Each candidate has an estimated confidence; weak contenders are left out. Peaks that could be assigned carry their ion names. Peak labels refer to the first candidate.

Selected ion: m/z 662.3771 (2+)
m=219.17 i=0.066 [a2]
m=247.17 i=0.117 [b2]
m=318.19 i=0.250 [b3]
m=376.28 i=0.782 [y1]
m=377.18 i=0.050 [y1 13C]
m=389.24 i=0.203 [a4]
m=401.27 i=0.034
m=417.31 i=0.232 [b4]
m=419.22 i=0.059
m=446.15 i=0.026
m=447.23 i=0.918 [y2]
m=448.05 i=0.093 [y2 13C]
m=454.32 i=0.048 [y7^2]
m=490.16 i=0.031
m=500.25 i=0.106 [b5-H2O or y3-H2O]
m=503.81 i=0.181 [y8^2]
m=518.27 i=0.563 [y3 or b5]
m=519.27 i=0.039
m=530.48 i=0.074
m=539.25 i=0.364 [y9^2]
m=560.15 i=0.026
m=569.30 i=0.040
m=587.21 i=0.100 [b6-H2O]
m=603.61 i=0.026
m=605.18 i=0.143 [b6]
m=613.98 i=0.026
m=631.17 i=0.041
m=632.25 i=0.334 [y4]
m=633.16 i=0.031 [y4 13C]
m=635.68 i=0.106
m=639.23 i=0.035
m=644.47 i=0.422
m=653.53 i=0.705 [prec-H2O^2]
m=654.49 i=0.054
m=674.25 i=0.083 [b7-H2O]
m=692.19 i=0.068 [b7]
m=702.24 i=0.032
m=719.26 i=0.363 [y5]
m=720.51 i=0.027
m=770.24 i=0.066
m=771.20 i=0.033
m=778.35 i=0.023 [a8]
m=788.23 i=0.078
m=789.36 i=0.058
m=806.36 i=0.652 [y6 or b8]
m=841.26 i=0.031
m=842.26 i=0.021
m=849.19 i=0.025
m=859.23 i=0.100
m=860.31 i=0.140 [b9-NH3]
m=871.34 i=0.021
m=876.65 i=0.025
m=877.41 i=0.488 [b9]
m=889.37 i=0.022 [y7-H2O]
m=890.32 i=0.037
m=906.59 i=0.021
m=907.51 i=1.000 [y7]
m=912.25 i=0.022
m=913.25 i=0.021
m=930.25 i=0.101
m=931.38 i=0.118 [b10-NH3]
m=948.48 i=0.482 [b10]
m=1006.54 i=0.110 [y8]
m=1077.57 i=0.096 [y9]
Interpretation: FVAVTSSNAAK(+229.16)
Assignment confidence: 99%
PTMs: a TMT 6/10/11-plex tag on K11; Elemental formula: C56[13C]4H99N14[15N]O18; Bond coverage: 7 of 10; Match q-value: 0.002; From protein: Dihydropyrimidinase-related protein 5 (Dpysl5, Q9EQF6); Observed mass: 1322.740 Da; Stretches of unproven order: F1-V2, T5-S6, N8-A9

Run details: This sample is of Mus musculus origin. Digestion of the proteins employed trypsin. Fragmentation mode: CID. The fragment scans are low resolution (about ±0.5 m/z).